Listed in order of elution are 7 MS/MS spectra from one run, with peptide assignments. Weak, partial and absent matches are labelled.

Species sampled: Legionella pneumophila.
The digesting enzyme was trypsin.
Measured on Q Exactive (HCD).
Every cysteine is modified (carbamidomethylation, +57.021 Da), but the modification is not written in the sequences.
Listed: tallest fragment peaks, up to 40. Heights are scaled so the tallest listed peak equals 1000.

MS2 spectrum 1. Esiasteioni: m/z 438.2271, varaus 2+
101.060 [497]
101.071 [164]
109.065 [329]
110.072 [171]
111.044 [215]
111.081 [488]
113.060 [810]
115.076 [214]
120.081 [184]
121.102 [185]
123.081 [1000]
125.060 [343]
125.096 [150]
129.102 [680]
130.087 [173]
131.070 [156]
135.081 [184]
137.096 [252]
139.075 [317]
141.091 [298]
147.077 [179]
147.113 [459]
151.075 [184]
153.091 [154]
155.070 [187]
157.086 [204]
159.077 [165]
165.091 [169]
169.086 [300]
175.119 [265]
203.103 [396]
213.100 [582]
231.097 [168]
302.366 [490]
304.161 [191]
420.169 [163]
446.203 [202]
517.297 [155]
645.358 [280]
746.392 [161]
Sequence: TEQAEAVK 0.65
Fragment matches:
101.060 [497] unassigned
101.071 [164] Q immonium
109.065 [329] unassigned
110.072 [171] unassigned
111.044 [215] unassigned
111.081 [488] unassigned
113.060 [810] unassigned
115.076 [214] unassigned
120.081 [184] unassigned
121.102 [185] unassigned
123.081 [1000] unassigned
125.060 [343] unassigned
125.096 [150] unassigned
129.102 [680] y1-18
130.087 [173] y1-17
131.070 [156] unassigned
135.081 [184] unassigned
137.096 [252] unassigned
139.075 [317] unassigned
141.091 [298] unassigned
147.077 [179] unassigned
147.113 [459] y1
151.075 [184] unassigned
153.091 [154] unassigned
155.070 [187] unassigned
157.086 [204] unassigned
159.077 [165] unassigned
165.091 [169] unassigned
169.086 [300] unassigned
175.119 [265] unassigned
203.103 [396] a2
213.100 [582] unassigned
231.097 [168] b2
302.366 [490] unassigned
304.161 [191] unassigned
420.169 [163] unassigned
446.203 [202] unassigned
517.297 [155] y5
645.358 [280] y6
746.392 [161] unassigned

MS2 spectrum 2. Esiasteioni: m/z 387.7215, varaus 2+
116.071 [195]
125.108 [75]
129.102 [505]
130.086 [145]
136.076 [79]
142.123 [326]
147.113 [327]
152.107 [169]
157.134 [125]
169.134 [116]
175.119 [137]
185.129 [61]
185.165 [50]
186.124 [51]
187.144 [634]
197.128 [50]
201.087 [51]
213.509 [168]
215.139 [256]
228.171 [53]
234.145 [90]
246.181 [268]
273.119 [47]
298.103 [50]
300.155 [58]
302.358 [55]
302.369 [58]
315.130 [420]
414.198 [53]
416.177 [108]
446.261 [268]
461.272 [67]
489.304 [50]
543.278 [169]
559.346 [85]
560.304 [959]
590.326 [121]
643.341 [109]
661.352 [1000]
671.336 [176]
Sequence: LEGASGLK 0.55 or TLNELGK 0.15
More than one peptide fits the precursor and some of the fragments.
Fragment matches for the first candidate:
116.071 [195] unassigned
125.108 [75] unassigned
129.102 [505] y1-18
130.086 [145] y1-17
136.076 [79] unassigned
142.123 [326] unassigned
147.113 [327] y1
152.107 [169] unassigned
157.134 [125] unassigned
169.134 [116] unassigned
175.119 [137] unassigned
185.129 [61] unassigned
185.165 [50] unassigned
186.124 [51] unassigned
187.144 [634] unassigned
197.128 [50] unassigned
201.087 [51] unassigned
213.509 [168] unassigned
215.139 [256] a2
228.171 [53] unassigned
234.145 [90] unassigned
246.181 [268] unassigned
273.119 [47] internal GASG
298.103 [50] unassigned
300.155 [58] b3
302.358 [55] unassigned
302.369 [58] unassigned
315.130 [420] unassigned
414.198 [53] unassigned
416.177 [108] unassigned
446.261 [268] unassigned
461.272 [67] unassigned
489.304 [50] unassigned
543.278 [169] unassigned
559.346 [85] unassigned
560.304 [959] unassigned
590.326 [121] unassigned
643.341 [109] y7-18
661.352 [1000] y7
671.336 [176] unassigned

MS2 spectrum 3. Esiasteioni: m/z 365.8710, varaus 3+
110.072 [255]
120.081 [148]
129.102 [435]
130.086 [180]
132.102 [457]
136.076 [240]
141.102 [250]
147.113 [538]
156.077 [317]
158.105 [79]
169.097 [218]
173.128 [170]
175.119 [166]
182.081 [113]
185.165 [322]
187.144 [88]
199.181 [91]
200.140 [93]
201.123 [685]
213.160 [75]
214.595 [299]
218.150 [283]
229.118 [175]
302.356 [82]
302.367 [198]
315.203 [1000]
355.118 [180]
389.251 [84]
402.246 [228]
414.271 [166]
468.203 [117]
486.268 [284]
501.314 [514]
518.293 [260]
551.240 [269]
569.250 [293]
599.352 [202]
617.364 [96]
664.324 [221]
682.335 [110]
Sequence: GCHITIVPAK 0.99
Monoisotopic mass: 1094.5907 Da
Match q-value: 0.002
Protein match: Carbamoyl phosphate synthase small chain (carA, A0A2S6EXW5)
Residues the ladder does not order: G1-H3
Fragment matches:
110.072 [255] H immonium
120.081 [148] unassigned
129.102 [435] y1-18
130.086 [180] y1-17
132.102 [457] unassigned
136.076 [240] unassigned
141.102 [250] internal PA-28
147.113 [538] y1
156.077 [317] unassigned
158.105 [79] y3(2+)
169.097 [218] internal PA
173.128 [170] unassigned
175.119 [166] unassigned
182.081 [113] unassigned
185.165 [322] internal IV-28
187.144 [88] unassigned
199.181 [91] unassigned
200.140 [93] y2-18
201.123 [685] y2-17
213.160 [75] internal IV
214.595 [299] unassigned
218.150 [283] y2
229.118 [175] unassigned
302.356 [82] unassigned
302.367 [198] unassigned
315.203 [1000] y3
355.118 [180] b3
389.251 [84] unassigned
402.246 [228] unassigned
414.271 [166] y4
468.203 [117] b4
486.268 [284] unassigned
501.314 [514] unassigned
518.293 [260] unassigned
551.240 [269] b5-18
569.250 [293] b5
599.352 [202] unassigned
617.364 [96] unassigned
664.324 [221] b6-18
682.335 [110] b6

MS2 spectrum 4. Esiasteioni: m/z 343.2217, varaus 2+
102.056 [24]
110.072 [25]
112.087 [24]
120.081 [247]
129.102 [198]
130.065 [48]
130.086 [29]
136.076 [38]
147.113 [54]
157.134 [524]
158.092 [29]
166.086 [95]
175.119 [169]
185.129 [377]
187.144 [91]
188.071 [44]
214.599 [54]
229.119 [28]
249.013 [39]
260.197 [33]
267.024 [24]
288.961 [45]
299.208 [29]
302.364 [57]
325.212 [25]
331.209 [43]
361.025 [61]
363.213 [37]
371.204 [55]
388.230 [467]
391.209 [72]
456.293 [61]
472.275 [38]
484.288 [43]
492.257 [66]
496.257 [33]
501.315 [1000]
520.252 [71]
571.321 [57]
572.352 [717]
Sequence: IALGGVR 0.95
Monoisotopic mass: 684.4283 Da
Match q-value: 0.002
Protein match: Lon protease (lon, A0A128JGR0)
Residues the ladder does not order: G5-V6
Fragment matches:
102.056 [24] unassigned
110.072 [25] unassigned
112.087 [24] R-17 immonium
120.081 [247] unassigned
129.102 [198] unassigned
130.065 [48] unassigned
130.086 [29] unassigned
136.076 [38] unassigned
147.113 [54] unassigned
157.134 [524] a2
158.092 [29] y1-17
166.086 [95] unassigned
175.119 [169] y1
185.129 [377] b2
187.144 [91] unassigned
188.071 [44] unassigned
214.599 [54] unassigned
229.119 [28] unassigned
249.013 [39] unassigned
260.197 [33] unassigned
267.024 [24] unassigned
288.961 [45] unassigned
299.208 [29] unassigned
302.364 [57] unassigned
325.212 [25] unassigned
331.209 [43] y3
361.025 [61] unassigned
363.213 [37] unassigned
371.204 [55] y4-17
388.230 [467] y4
391.209 [72] unassigned
456.293 [61] unassigned
472.275 [38] unassigned
484.288 [43] y5-17
492.257 [66] unassigned
496.257 [33] unassigned
501.315 [1000] y5
520.252 [71] unassigned
571.321 [57] unassigned
572.352 [717] y6

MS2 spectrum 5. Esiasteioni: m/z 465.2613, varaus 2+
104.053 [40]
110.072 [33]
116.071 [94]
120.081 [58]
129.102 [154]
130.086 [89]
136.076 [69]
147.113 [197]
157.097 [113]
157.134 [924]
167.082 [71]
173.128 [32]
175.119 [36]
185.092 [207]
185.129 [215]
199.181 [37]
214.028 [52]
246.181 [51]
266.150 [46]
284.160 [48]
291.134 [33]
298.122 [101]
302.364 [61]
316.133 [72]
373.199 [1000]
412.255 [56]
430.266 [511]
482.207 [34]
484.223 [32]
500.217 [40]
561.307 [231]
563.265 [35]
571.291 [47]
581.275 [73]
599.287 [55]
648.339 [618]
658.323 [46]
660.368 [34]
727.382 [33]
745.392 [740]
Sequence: ALPSMPSVK 0.98
Monoisotopic mass: 928.5052 Da
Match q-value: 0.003
Residues the ladder does not order: A1-L2, P6-S7
Fragment matches:
104.053 [40] M immonium
110.072 [33] unassigned
116.071 [94] unassigned
120.081 [58] unassigned
129.102 [154] y1-18
130.086 [89] y1-17
136.076 [69] unassigned
147.113 [197] y1
157.097 [113] internal PS-28
157.134 [924] a2
167.082 [71] internal PS-18
173.128 [32] unassigned
175.119 [36] unassigned
185.092 [207] internal PS
185.129 [215] b2
199.181 [37] unassigned
214.028 [52] unassigned
246.181 [51] y2
266.150 [46] internal PSV-18
284.160 [48] internal PSV
291.134 [33] unassigned
298.122 [101] internal PSM-18
302.364 [61] unassigned
316.133 [72] internal PSM
373.199 [1000] y7(2+)
412.255 [56] y4-18
430.266 [511] y4
482.207 [34] unassigned
484.223 [32] unassigned
500.217 [40] internal PSMPS
561.307 [231] y5
563.265 [35] unassigned
571.291 [47] unassigned
581.275 [73] unassigned
599.287 [55] internal PSMPSV
648.339 [618] y6
658.323 [46] unassigned
660.368 [34] unassigned
727.382 [33] y7-18
745.392 [740] y7

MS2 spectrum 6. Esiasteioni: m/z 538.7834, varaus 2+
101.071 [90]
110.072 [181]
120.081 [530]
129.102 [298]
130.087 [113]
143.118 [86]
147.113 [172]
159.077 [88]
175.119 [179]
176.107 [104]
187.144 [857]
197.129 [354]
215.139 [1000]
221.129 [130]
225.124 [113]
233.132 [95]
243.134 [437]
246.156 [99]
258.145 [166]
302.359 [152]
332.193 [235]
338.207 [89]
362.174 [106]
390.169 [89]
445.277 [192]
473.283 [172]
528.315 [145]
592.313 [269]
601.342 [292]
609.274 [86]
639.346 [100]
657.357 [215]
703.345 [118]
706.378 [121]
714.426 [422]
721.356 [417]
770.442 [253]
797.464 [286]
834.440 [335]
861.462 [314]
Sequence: ELLEM(+15.99)LGQK 0.90
Monoisotopic mass: 1075.5583 Da
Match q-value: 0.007
Residues the ladder does not order: E1-L2, G7-Q8
Fragment matches:
101.071 [90] Q immonium
110.072 [181] unassigned
120.081 [530] unassigned
129.102 [298] y1-18
130.087 [113] y1-17
143.118 [86] unassigned
147.113 [172] y1
159.077 [88] unassigned
175.119 [179] unassigned
176.107 [104] unassigned
187.144 [857] unassigned
197.129 [354] unassigned
215.139 [1000] a2
221.129 [130] unassigned
225.124 [113] b2-18
233.132 [95] unassigned
243.134 [437] b2
246.156 [99] unassigned
258.145 [166] y2-17
302.359 [152] unassigned
332.193 [235] y3
338.207 [89] b3-18
362.174 [106] unassigned
390.169 [89] internal LEM(+15.99)
445.277 [192] y4
473.283 [172] unassigned
528.315 [145] y5-64
592.313 [269] y5
601.342 [292] unassigned
609.274 [86] unassigned
639.346 [100] unassigned
657.357 [215] y6-64
703.345 [118] y6-18
706.378 [121] unassigned
714.426 [422] unassigned
721.356 [417] y6
770.442 [253] y7-64
797.464 [286] unassigned
834.440 [335] y7
861.462 [314] unassigned

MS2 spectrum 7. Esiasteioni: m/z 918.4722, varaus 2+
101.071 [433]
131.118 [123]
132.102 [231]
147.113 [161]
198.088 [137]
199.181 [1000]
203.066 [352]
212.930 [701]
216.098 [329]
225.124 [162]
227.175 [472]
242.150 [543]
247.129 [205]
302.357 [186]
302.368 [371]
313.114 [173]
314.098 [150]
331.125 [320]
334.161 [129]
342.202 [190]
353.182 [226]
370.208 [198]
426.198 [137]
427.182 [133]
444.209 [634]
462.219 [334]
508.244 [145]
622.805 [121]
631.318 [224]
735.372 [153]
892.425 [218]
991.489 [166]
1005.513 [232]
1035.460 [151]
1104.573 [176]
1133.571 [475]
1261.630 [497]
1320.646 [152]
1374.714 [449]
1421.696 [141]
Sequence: LISTTSELQQVQTEMK 0.95
Monoisotopic mass: 1834.9346 Da
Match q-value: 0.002
Protein match: TolC family protein (JBJ86_06840, A0AAN5PHH6)
Residues the ladder does not order: S3-T4, S6-E7, V11-Q12, T13-M15
Fragment matches:
101.071 [433] Q immonium
131.118 [123] unassigned
132.102 [231] unassigned
147.113 [161] y1
198.088 [137] unassigned
199.181 [1000] a2
203.066 [352] unassigned
212.930 [701] unassigned
216.098 [329] unassigned
225.124 [162] unassigned
227.175 [472] b2
242.150 [543] unassigned
247.129 [205] unassigned
302.357 [186] unassigned
302.368 [371] unassigned
313.114 [173] unassigned
314.098 [150] unassigned
331.125 [320] unassigned
334.161 [129] unassigned
342.202 [190] unassigned
353.182 [226] unassigned
370.208 [198] internal LQQ
426.198 [137] unassigned
427.182 [133] unassigned
444.209 [634] unassigned
462.219 [334] unassigned
508.244 [145] y4
622.805 [121] unassigned
631.318 [224] unassigned
735.372 [153] y6
892.425 [218] unassigned
991.489 [166] y8
1005.513 [232] unassigned
1035.460 [151] unassigned
1104.573 [176] y9
1133.571 [475] unassigned
1261.630 [497] unassigned
1320.646 [152] y11
1374.714 [449] unassigned
1421.696 [141] y12